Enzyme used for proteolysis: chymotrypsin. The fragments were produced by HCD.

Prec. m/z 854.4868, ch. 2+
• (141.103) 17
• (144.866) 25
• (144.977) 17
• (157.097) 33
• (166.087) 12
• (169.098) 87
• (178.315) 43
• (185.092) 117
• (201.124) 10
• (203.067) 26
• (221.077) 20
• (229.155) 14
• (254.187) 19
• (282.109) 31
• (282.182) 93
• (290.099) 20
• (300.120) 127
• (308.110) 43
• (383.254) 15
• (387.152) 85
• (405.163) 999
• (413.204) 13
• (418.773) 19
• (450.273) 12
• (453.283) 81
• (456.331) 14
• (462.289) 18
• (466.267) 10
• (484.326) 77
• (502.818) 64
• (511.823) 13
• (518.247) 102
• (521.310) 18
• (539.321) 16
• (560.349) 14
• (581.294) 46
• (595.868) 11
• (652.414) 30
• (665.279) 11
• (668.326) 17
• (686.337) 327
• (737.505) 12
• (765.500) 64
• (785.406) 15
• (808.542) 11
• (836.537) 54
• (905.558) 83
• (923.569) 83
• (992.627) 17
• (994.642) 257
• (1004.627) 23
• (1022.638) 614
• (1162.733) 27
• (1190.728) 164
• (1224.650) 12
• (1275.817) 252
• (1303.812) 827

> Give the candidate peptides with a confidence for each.
1. TRLLPALASVPALPSDS, probability 99%

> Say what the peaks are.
{"int PA-CO": 141.10, "int PS-CO": 157.10, "int PA": 169.10, "int PS": 185.09, "y2-H2O": 203.07, "y2": 221.08, "int PSD-H2O": 282.11, "int LPA": 282.18, "y3-H2O": 290.10, "int PSD": 300.12, "y3": 308.11, "y4-H2O": 387.15, "y4": 405.16, "int LPSD": 413.20, "b8++": 418.77, "b9-H2O++": 453.28, "a4": 456.33, "b9++": 462.29, "int PALPS": 466.27, "b4": 484.33, "b10-H2O++": 502.82, "b10++": 511.82, "y5": 518.25, "int PALASV": 539.32, "b11++": 560.35, "int PALPSD": 581.29, "b12++": 595.87, "b6": 652.41, "y7-H2O": 668.33, "y7": 686.34, "a7": 737.51, "b7": 765.50, "y8": 785.41, "a8": 808.54, "b8": 836.54, "b9-H2O": 905.56, "b9": 923.57, "a10": 994.64, "b10-H2O": 1004.63, "b10": 1022.64, "a12": 1162.73, "b12": 1190.73, "y13": 1224.65, "a13": 1275.82, "b13": 1303.81}

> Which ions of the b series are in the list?
b4, b6, b7, b8, b9, b10, b11, b12 and b13.

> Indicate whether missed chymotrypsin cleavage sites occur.
No cut occurred after L3 and L7, so the count is 2.

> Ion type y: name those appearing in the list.
y2, y3, y4, y5, y7, y8 and y13.